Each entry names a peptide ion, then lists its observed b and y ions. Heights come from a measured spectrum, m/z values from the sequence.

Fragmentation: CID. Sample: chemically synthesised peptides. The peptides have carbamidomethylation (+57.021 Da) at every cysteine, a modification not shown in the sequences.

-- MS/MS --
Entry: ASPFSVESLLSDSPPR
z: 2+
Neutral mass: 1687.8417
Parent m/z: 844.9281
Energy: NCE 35
- 272.172/24 "y2"
- 369.224/593 "y3"
- 403.198/20 "b4"
- 456.257/292 "y4"
- 486.261/2 "y9++"
- 490.230/23 "b5"
- 550.783/1 "y10++"
- 571.283/292 "y5"
- 589.298/66 "b6"
- 600.317/4 "y11++"
- 658.315/625 "y6"
- 717.367/10 "y13++"
- 718.341/88 "b7"
- 765.894/1000 "y14++"
- 771.400/391 "y7"
- 805.373/61 "b8"
- 809.410/16 "y15++"
- 884.484/97 "y8"
- 918.457/170 "b9"
- 971.516/237 "y9"
- 1031.541/363 "b10"
- 1100.558/361 "y10"
- 1118.573/98 "b11"
- 1199.627/70 "y11"
- 1233.600/151 "b12"
- 1286.659/80 "y12"
- 1320.632/586 "b13"
- 1417.685/18 "b14"
- 1433.727/4 "y13"
- 1514.737/9 "b15"
- 1530.780/3 "y14"

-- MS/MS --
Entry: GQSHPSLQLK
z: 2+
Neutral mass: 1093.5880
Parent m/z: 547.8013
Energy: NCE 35
- 186.087/33 "b2"
- 260.197/43 "y2"
- 273.119/17 "b3"
- 343.216/9 "y6++"
- 354.177/3 "b7++"
- 388.255/17 "y3"
- 410.178/226 "b4"
- 411.745/128 "y7++"
- 418.206/17 "b8++"
- 455.261/203 "y8++"
- 474.749/11 "b9++"
- 501.340/25 "y4"
- 507.231/15 "b5"
- 519.291/7 "y9++"
- 588.372/38 "y5"
- 594.263/11 "b6"
- 685.424/1000 "y6"
- 707.347/33 "b7"
- 822.483/106 "y7"
- 835.406/114 "b8"
- 909.515/154 "y8"
- 948.490/136 "b9"

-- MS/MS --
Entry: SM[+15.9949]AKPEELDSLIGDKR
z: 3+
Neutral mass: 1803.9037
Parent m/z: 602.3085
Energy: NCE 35
- 175.119/77 "y1"
- 235.075/107 "b2"
- 238.135/17 "y4++"
- 266.133/6 "b5++"
- 294.677/142 "y5++"
- 303.214/1000 "y2"
- 306.112/79 "b3"
- 351.219/54 "y6++"
- 394.735/401 "y7++"
- 395.176/401 "b7++"
- 418.241/93 "y3"
- 434.207/115 "b4"
- 451.718/66 "b8++"
- 452.248/114 "y8++"
- 475.262/749 "y4"
- 508.790/312 "y9++"
- 509.232/312 "b9++"
- 531.260/109 "b5"
- 552.747/411 "b10++"
- 588.346/983 "y5"
- 609.290/147 "b11++"
- 660.302/73 "b6"
- 665.832/167 "b12++"
- 686.359/984 "y12++"
- 694.342/89 "b13++"
- 701.430/188 "y6"
- 750.407/236 "y13++"
- 751.856/520 "b14++"
- 785.925/753 "y14++"
- 788.462/275 "y7"
- 789.345/342 "b7"
- 815.903/64 "b15++"
- 859.443/36 "y15++"
- 902.429/144 "b8"
- 903.489/154 "y8"
- 1016.573/16 "y9"
- 1017.456/762 "b9"
- 1104.488/147 "b10"
- 1145.616/4 "y10"
- 1217.572/185 "b11"
- 1274.659/7 "y11"
- 1330.656/12 "b12"
- 1502.704/7 "b14"

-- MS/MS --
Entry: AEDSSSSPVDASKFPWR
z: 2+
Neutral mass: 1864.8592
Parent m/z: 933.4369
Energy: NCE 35
- 316.114/16 "b3"
- 361.198/14 "y2"
- 403.146/21 "b4"
- 458.251/416 "y3"
- 490.178/28 "b5"
- 503.759/6 "y8++"
- 553.293/12 "y9++"
- 577.210/16 "b6"
- 601.819/106 "y10++"
- 605.319/400 "y4"
- 631.281/3 "b13++"
- 645.336/40 "y11++"
- 664.242/54 "b7"
- 688.852/88 "y12++"
- 704.815/6 "b14++"
- 732.367/111 "y13++"
- 733.414/122 "y5"
- 753.341/11 "b15++"
- 761.295/12 "b8"
- 775.884/616 "y14++"
- 820.446/258 "y6"
- 833.397/376 "y15++"
- 846.381/11 "b16++"
- 860.363/54 "b9"
- 891.484/655 "y7"
- 975.390/131 "b10"
- 1006.510/284 "y8"
- 1046.427/32 "b11"
- 1105.579/44 "y9"
- 1133.459/33 "b12"
- 1202.632/1000 "y10"
- 1261.554/67 "b13"
- 1289.664/269 "y11"
- 1376.696/146 "y12"
- 1408.623/263 "b14"
- 1463.728/54 "y13"
- 1505.675/7 "b15"
- 1550.760/20 "y14"
- 1665.787/12 "y15"
- 1691.755/36 "b16"